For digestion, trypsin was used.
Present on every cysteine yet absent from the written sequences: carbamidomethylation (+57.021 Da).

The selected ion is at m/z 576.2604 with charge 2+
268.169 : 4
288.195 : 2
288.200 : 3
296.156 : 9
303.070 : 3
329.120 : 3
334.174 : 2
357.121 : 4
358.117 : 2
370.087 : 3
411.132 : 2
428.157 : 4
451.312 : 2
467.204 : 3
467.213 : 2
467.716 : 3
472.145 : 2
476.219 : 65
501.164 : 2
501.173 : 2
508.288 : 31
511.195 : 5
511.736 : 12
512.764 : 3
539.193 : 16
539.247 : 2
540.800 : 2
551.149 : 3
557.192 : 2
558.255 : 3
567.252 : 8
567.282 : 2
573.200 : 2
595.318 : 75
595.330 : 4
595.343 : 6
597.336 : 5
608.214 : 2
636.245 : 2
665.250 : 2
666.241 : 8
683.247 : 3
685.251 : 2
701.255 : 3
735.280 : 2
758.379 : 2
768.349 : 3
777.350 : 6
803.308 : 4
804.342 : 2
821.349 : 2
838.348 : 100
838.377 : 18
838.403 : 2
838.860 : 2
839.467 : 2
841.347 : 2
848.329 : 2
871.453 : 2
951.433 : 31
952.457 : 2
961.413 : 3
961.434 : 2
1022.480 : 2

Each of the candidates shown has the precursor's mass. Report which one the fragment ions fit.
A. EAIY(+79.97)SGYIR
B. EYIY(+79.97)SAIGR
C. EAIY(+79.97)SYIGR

EAIY(+79.97)SGYIR, option A. How many b and y ions does each candidate match? 10 for A, 2 for B and 8 for C.

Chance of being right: 99%
Fragment annotation: 288.200 [y2+], 296.156 [b3-H2O+], 334.174 [int. GYI], 357.121 [int. IY(+79.97)], 428.157 [int. AIY(+79.97)], 467.213 [y7-H2O++], 467.716 [y7-H2O++ M+1], 476.219 [y7++], 501.173 [int. IY(+79.97)SG], 508.288 [y4+], 511.736 [y8++], 539.193 [b4-H2O+], 551.149 [int. Y(+79.97)SGY], 557.192 [b4+], 567.252 [parent-H2O++], 595.318 [y5+], 683.247 [b6-H2O+], 701.255 [b6+], 838.348 [y6+], 951.433 [y7+], 1022.480 [y8+]